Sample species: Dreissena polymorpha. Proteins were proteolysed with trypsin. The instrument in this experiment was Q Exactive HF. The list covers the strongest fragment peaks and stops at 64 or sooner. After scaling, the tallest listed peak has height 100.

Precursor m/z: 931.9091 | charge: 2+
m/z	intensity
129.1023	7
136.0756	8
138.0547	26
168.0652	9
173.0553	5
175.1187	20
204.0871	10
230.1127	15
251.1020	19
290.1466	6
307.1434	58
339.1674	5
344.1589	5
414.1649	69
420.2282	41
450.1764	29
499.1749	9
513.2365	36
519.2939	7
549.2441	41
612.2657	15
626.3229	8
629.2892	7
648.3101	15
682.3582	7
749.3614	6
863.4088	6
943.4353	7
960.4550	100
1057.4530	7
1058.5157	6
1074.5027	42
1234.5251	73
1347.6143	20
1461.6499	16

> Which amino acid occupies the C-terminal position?
Arginine, symbol R.

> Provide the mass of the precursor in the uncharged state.
1861.804 Da, the result of (m/z minus 1.00728) times 2.

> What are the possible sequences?
GDTQNLC(cam)NPNTVVC(cam)DR
Estimated probability: 99%

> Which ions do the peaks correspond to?
173.0553 = b_2 | 175.1187 = y_1 | 230.1127 = internal TQ | 290.1466 = y_2 | 344.1589 = internal TQN | 450.1764 = y_3 | 499.1749 = b_5-NH3 | 549.2441 = y_4 | 612.2657 = b_6-NH3 | 629.2892 = b_6 | 648.3101 = y_5 | 749.3614 = y_6 | 863.4088 = y_7 | 943.4353 = y_8-NH3 | 960.4550 = y_8 | 1074.5027 = y_9 | 1234.5251 = y_10 | 1347.6143 = y_11 | 1461.6499 = y_12

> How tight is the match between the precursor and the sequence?
Compared with the calculated m/z (931.9096), the error amounts to -0.6 ppm.